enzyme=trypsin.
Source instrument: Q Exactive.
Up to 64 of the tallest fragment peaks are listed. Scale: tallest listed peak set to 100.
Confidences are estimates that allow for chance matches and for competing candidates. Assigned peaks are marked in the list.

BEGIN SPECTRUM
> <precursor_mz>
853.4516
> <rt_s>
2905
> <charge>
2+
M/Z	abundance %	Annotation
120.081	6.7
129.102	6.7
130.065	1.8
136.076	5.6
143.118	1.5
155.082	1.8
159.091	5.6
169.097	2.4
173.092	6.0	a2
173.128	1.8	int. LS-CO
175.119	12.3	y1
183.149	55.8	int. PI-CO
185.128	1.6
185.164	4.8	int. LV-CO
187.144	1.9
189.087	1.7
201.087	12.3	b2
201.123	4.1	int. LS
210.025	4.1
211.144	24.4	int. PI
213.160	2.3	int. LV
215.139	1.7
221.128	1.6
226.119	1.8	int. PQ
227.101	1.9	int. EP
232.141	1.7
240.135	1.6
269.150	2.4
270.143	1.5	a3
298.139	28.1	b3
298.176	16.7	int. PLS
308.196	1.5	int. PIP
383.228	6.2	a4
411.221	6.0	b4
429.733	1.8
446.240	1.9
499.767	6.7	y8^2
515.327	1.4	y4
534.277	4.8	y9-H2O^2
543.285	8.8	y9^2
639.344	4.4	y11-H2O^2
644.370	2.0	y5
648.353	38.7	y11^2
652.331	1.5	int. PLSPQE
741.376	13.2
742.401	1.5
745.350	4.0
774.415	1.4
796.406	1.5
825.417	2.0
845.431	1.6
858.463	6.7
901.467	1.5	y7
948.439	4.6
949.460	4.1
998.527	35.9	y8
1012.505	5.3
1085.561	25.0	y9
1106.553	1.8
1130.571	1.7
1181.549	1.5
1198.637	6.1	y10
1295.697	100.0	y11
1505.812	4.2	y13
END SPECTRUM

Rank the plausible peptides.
{"AEPIPLSPQEEQLVR": "90%"}

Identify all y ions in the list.
y1, y4, y5, y7, y8, y9, y10, y11 and y13.

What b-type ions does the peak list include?
b2, b3 and b4.

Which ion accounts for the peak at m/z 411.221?
For m/z 411.221, the assignment is b4: the first 4 residues (AEPI), charge 1+.